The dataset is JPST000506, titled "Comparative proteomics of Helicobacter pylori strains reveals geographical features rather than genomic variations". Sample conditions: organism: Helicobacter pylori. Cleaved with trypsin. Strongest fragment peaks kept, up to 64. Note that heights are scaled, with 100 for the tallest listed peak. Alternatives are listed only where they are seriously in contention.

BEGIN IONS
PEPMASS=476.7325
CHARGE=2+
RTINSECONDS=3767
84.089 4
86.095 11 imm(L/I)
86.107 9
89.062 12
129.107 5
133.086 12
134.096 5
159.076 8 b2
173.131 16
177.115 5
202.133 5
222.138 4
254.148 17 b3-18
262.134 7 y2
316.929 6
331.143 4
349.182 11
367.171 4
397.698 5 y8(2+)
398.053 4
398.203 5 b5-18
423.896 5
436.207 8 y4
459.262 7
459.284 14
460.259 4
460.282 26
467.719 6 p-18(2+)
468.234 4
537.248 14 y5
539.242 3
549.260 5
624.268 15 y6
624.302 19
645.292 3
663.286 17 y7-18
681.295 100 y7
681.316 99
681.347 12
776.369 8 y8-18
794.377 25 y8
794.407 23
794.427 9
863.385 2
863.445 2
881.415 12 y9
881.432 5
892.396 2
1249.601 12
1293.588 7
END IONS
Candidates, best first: {"ASIGSTSSDK": 0.99}
Modified residues: none; Theoretical neutral mass: 951.4509 Da; Taxon: Helicobacter pylori; Precursor neutral mass: 951.450 Da